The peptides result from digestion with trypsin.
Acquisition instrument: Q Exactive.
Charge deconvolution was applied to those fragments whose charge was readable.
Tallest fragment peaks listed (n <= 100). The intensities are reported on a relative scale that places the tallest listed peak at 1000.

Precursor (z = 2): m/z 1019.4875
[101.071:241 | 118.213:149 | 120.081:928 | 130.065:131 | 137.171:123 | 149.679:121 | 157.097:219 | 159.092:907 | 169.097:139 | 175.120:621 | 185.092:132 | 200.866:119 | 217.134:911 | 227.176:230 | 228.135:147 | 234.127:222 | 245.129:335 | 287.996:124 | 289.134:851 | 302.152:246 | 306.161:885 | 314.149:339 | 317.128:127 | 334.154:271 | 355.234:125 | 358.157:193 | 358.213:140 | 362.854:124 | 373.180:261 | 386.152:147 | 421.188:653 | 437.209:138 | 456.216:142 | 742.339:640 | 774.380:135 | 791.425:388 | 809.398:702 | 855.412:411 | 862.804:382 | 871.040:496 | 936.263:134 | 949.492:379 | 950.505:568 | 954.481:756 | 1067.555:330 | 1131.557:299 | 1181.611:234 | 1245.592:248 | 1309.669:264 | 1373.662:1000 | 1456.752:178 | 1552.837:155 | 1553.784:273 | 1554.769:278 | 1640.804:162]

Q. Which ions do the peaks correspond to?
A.
m/z 175.120: y1 +R
m/z 742.339: y5
m/z 855.412: y6 +L
m/z 1131.557: y8 +LY
m/z 1245.592: y9 +N
m/z 1373.662: y11 +GA
m/z 809.398: y13^2+ +PF
m/z 334.154: b2 +WF
m/z 421.188: b3 +S
m/z 954.481: y7-CH4SO
m/z 1181.611: y9-CH4SO
m/z 1309.669: y11-CH4SO
m/z 1553.784: y13-CH4SO
m/z 306.161: a2
m/z 157.097: int. SP-CO
m/z 185.092: int. SP
m/z 217.134: int. PF-CO
m/z 228.135: int. NL
m/z 245.129: int. PF
m/z 120.081: Imm-F
m/z 159.092: Imm-W

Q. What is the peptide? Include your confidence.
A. WFSPFGANLYLSM(ox)FWR - 0.98

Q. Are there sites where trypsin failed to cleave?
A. No, none.

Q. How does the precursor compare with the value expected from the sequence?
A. -0.1 ppm, based on a calculated m/z of 1019.4876.